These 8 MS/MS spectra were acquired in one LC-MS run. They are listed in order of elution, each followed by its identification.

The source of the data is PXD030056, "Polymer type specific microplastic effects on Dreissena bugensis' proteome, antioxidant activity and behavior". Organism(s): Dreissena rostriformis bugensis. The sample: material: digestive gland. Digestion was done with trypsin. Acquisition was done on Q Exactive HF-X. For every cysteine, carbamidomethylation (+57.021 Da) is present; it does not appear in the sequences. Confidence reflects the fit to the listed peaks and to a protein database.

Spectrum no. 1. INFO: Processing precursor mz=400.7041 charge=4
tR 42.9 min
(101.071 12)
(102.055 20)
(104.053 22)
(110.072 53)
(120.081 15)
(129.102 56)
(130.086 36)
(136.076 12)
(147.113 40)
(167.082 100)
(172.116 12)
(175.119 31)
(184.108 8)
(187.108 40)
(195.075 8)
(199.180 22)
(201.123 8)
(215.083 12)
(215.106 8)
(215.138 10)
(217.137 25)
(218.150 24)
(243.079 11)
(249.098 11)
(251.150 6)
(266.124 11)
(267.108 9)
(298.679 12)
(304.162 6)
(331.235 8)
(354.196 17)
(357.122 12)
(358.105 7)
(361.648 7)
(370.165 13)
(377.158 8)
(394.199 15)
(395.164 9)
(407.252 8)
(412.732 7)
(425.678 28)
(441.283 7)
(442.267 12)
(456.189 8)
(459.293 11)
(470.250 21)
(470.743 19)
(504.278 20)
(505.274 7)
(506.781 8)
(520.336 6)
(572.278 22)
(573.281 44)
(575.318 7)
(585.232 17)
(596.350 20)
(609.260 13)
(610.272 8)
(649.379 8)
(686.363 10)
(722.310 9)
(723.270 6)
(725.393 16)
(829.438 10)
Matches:
* RHIIESCEASLER, probability 0.90
PTMs: only the fixed ones
Monoisotopic mass: 1598.7835 Da
Bond coverage: 7 of 12
Labelled peaks:
ion	m/z
immonium E	102.06
immonium H	110.07
y1+	175.12
y2+	304.16
b3+	407.25
y4+	504.28
b4+	520.34
y5+	575.32
b5+	649.38
Probable co-eluting peptide: QMDVEHQIAK (3+), giving y1+ 147.11, y2+ 218.15, y3+ 331.24, y4+ 459.29, y5+ 596.35, y6+ 725.39

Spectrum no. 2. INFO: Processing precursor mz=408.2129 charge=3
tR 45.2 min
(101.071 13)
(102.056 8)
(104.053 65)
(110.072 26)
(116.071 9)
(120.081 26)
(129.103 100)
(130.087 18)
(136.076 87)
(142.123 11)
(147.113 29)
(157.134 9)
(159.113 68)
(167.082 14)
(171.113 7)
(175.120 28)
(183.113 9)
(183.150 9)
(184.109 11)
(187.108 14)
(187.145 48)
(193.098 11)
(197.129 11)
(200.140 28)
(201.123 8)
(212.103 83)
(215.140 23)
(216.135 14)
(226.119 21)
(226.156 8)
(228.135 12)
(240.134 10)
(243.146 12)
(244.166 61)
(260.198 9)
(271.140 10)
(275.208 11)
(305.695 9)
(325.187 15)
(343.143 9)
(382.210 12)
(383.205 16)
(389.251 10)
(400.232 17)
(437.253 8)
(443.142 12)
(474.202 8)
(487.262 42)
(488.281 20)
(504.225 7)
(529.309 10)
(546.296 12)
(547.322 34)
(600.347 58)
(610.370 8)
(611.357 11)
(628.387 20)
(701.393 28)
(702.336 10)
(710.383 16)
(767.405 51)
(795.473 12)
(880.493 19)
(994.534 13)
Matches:
* MPNIGYGTNKK, probability 0.99
PTMs: none
Monoisotopic mass: 1221.6176 Da
Bond coverage: 9 of 10
Labelled peaks:
ion	m/z
immonium M	104.05
y1-H2O+	129.10
y1-NH3+	130.09
immonium Y	136.08
y1+	147.11
y2+	275.21
int PNI	325.19
b3+	343.14
int PNIG	382.21
y3+	389.25
y5-H2O+	529.31
y10++	546.30
y5+	547.32
y6+	710.38
y7+	767.41
y8+	880.49
y9+	994.53

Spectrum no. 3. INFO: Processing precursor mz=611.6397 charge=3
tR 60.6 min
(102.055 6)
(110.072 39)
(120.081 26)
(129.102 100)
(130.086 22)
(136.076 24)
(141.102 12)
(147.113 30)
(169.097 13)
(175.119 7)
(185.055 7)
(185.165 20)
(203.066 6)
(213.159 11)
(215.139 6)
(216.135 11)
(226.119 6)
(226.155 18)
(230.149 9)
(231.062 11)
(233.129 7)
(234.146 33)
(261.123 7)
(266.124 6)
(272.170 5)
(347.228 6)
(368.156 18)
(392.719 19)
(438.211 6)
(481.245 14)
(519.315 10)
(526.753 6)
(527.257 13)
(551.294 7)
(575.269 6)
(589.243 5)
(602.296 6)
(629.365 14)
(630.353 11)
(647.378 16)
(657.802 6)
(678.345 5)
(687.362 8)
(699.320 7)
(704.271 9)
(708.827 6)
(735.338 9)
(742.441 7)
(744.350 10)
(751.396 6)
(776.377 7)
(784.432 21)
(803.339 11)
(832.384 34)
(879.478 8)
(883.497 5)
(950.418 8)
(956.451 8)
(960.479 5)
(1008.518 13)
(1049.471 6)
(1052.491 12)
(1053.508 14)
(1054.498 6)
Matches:
* DDTKEDVFVHQTAISK, probability 0.99
PTMs: none
Monoisotopic mass: 1831.8952 Da
Bond coverage: 13 of 15
Labelled peaks:
ion	m/z
immonium E	102.06
immonium H	110.07
immonium F	120.08
y1-H2O+	129.10
y1-NH3+	130.09
y1+	147.11
a2+	203.07
y2-H2O+	216.14
int TK	230.15
b2+	231.06
y2+	234.15
int HQ	266.12
y3+	347.23
y7++	392.72
int HQTA	438.21
y5+	519.32
b5+	589.24
y6-H2O+	629.37
y6-NH3+	630.35
y6+	647.38
b11++	657.80
y12-H2O++	678.35
y12++	687.36
b12-H2O++	699.32
b6+	704.27
b13-NH3++	735.34
y13++	751.40
y7+	784.43
b7+	803.34
y8+	883.50
b8+	950.42
b9+	1049.47

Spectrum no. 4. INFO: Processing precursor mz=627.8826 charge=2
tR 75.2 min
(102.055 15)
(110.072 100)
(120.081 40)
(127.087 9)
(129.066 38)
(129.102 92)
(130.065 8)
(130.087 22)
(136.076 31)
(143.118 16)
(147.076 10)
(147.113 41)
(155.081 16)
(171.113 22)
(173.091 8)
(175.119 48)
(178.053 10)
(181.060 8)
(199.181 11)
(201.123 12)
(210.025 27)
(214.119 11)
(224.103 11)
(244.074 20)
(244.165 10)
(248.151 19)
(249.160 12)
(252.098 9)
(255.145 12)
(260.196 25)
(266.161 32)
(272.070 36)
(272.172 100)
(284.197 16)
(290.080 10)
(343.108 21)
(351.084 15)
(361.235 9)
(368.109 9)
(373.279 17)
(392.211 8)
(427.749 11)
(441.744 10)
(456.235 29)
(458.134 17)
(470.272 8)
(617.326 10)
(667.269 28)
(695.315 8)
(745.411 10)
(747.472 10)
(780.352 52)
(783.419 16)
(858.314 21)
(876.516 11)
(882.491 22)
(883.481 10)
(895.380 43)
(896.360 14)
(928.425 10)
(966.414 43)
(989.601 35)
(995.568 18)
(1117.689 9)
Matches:
* HKLEGFAVLLK, probability 0.99
PTMs: none
Monoisotopic mass: 1253.7496 Da
Bond coverage: 8 of 10
Labelled peaks:
ion	m/z
immonium E	102.06
immonium H	110.07
immonium F	120.08
y1-H2O+	129.10
y1-NH3+	130.09
y1+	147.11
b2-H2O+	248.15
y2+	260.20
b2+	266.16
int AVL	284.20
b3-H2O+	361.24
y3+	373.28
b7++	392.21
b8++	441.74
y7+	747.47
b7+	783.42
y8+	876.52
b8+	882.49
y9+	989.60
b9+	995.57
y10+	1117.69

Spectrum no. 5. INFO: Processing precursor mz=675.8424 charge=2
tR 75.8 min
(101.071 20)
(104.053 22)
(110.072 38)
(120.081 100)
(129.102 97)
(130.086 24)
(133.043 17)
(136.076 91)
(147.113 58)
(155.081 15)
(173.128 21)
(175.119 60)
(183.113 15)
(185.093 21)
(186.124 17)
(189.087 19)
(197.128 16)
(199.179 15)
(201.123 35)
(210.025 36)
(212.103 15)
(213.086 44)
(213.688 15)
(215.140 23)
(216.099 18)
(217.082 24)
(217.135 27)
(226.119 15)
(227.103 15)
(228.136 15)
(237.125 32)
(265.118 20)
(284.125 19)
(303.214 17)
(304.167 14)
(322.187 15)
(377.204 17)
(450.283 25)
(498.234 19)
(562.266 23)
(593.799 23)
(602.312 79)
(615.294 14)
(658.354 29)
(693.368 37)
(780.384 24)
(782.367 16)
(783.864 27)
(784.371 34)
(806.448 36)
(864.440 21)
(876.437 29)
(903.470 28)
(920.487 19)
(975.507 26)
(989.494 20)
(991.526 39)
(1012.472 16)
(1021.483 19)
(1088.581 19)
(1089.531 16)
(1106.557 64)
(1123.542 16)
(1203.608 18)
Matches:
* FPDANLNEFRK, probability 0.99
PTMs: none
Monoisotopic mass: 1349.6728 Da
Bond coverage: 9 of 10
Labelled peaks:
ion	m/z
immonium F	120.08
y1-H2O+	129.10
y1-NH3+	130.09
y1+	147.11
a2+	217.14
int PDA	284.13
y2+	303.21
y3+	450.28
y10-NH3++	593.80
y10++	602.31
y5+	693.37
y6+	806.45
y7-NH3+	903.47
y7+	920.49
y8+	991.53
y9-NH3+	1089.53
y9+	1106.56
y10+	1203.61

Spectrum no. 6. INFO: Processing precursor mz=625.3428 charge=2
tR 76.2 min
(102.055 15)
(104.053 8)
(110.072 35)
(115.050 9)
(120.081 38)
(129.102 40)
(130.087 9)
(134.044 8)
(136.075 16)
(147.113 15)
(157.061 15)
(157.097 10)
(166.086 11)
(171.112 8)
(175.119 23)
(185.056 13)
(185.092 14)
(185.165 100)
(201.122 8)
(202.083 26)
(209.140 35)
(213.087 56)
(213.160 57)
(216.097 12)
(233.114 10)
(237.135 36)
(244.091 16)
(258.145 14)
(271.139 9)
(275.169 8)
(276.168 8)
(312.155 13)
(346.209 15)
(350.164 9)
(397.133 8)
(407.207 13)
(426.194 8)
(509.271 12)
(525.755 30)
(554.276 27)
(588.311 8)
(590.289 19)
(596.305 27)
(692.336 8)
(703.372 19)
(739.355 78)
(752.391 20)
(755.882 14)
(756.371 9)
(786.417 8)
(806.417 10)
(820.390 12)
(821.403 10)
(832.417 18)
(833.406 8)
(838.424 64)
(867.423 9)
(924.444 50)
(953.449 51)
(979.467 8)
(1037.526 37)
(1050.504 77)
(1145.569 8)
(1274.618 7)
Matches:
* LVLGDGVSYAQK, probability 0.99
PTMs: none
Monoisotopic mass: 1248.6714 Da
Bond coverage: 9 of 11
Labelled peaks:
ion	m/z
y1-H2O+	129.10
y1-NH3+	130.09
immonium Y	136.08
y1+	147.11
a2+	185.17
b2+	213.16
y2-NH3+	258.15
y2+	275.17
y3+	346.21
y4+	509.27
y5+	596.31
y7+	752.39
y8+	867.42
y9+	924.44
y10+	1037.53
Probable co-eluting peptide: SNPDVNAFMTR (2+), giving y1+ 175.12, b2+ 202.08, y2+ 276.17, y3+ 407.21, y4+ 554.28, y6+ 739.36, y7+ 838.42, y8+ 953.45, y9+ 1050.50

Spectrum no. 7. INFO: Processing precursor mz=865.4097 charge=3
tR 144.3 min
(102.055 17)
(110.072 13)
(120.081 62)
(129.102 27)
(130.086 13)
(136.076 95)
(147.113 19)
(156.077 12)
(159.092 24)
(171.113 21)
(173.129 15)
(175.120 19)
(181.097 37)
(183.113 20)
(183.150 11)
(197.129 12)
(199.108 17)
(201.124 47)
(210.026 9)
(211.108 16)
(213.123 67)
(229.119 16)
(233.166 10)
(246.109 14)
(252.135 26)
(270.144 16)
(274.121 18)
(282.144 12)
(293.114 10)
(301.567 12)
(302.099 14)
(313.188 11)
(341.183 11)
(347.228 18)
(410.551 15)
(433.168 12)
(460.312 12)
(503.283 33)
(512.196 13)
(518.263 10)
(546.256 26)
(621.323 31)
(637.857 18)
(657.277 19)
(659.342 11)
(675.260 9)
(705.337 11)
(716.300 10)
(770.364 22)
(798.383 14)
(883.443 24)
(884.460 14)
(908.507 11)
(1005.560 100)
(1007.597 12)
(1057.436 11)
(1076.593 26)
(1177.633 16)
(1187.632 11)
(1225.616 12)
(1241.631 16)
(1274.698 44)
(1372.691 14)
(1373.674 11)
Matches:
* EVEDGYEFSYTPTAPGDYLISIK, probability 0.90
PTMs: none
Monoisotopic mass: 2593.2112 Da
Bond coverage: 9 of 22
Labelled peaks:
ion	m/z
a1+	102.06
immonium F	120.08
y1-H2O+	129.10
y1-NH3+	130.09
immonium Y	136.08
y1+	147.11
int TP-CO	171.11
int TP-H2O	181.10
int TP	199.11
a2+	201.12
b2-H2O+	211.11
b2+	229.12
int PTA-H2O	252.14
int PTA	270.14
int YE	293.11
int EDG	302.10
y3+	347.23
int PGDY	433.17
y4+	460.31
y9++	503.28
b5-H2O+	512.20
int PGDYL	546.26
y12++	637.86
int PGDYLI	659.34
b6-H2O+	675.26
y8+	908.51
y9+	1005.56
y10+	1076.59
y11+	1177.63
y12+	1274.70

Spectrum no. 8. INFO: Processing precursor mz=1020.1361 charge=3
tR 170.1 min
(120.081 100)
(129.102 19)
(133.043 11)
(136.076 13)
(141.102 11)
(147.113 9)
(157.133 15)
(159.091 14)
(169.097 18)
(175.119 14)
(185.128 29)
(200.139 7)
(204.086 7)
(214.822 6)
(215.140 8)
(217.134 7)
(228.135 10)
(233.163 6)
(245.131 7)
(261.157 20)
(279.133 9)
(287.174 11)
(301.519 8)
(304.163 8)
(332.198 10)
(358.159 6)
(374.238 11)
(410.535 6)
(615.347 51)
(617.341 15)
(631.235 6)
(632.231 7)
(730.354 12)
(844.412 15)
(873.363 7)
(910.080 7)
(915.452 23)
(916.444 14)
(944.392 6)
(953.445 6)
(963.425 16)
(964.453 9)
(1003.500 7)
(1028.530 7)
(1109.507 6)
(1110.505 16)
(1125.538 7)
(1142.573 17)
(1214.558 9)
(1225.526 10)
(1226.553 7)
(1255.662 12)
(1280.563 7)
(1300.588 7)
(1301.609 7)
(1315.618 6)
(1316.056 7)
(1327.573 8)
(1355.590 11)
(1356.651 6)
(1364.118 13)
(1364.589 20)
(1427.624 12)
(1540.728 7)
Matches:
* LAFPAMSEDELAKDLTTDFGCEGWLNK, probability 0.90
PTMs: only the fixed ones
Monoisotopic mass: 3057.4100 Da
Bond coverage: 12 of 26
Labelled peaks:
ion	m/z
immonium F	120.08
y1-H2O+	129.10
immonium C(cam)	133.04
y1+	147.11
a2+	157.13
immonium W	159.09
b2+	185.13
y2+	261.16
b3+	332.20
int DEL	358.16
y3+	374.24
y5+	617.34
y8+	963.43
y9+	1110.51
y21++	1214.56
y10+	1225.53
y24-NH3++	1355.59
y24++	1364.12
y12+	1427.62
y13+	1540.73